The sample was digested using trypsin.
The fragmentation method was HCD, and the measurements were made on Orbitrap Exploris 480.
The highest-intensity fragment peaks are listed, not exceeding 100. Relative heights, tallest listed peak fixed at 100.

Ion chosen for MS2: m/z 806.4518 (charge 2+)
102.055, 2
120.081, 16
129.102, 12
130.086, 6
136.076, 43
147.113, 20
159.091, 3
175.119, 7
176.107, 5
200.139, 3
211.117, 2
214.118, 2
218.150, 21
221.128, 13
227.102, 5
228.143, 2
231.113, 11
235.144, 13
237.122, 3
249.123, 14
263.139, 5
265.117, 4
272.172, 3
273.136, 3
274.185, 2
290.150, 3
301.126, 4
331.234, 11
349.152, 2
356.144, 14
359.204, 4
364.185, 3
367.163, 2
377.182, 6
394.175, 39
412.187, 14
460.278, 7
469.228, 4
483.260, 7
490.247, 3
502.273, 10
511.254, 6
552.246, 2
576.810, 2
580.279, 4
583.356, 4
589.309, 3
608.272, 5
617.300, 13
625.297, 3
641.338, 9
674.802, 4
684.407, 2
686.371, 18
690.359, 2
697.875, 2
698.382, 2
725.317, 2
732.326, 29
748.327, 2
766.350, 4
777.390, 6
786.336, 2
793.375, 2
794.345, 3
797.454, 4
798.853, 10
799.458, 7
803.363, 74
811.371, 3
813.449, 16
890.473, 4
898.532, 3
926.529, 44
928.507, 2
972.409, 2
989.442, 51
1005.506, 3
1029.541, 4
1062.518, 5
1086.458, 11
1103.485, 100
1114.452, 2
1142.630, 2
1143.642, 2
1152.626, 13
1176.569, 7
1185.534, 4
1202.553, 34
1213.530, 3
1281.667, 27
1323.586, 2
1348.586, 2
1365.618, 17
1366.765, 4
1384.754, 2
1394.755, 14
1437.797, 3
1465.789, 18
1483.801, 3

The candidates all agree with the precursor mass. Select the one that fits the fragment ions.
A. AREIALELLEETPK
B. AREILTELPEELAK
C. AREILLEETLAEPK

B; AREILTELPEELAK. b and y ion matches: 5 for A, 22 for B and 7 for C.

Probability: 0.99
Assignments: 102.055: immonium E | 129.102: y1-H2O | 130.086: y1-NH3 | 147.113: y1 | 200.139: y2-H2O | 211.117: b2-NH3 | 218.150: y2 | 228.143: b2 | 331.234: y3 | 356.144: internal PEE | 460.278: y4 | 469.228: internal ELPE | 576.810: b10 2+ | 583.356: b5 | 641.338: b11 2+ | 684.407: b6 | 686.371: y6 | 697.875: b12 2+ | 698.382: b12 2+ isotope | 797.454: precursor-H2O 2+ | 799.458: y7 | 813.449: b7 | 898.532: a8 | 926.529: b8 | 928.507: y8 | 1029.541: y9 | 1142.630: y10 | 1143.642: y10 isotope | 1152.626: b10 | 1281.667: b11 | 1366.765: a12 | 1384.754: y12 | 1394.755: b12 | 1437.797: a13 | 1465.789: b13
Probable co-eluting peptide: FTYVNWADDNNVR, 2+, precursor 807.37. Ions: 175.119: y1 | 249.123: b2 | 274.185: y2 | 412.187: b3 | 502.273: y4 | 511.254: b4 | 617.300: y5 | 625.297: b5 | 732.326: y6 | 803.363: y7 | 811.371: b6 | 989.442: y8 | 1103.485: y9 | 1202.553: y10 | 1365.618: y11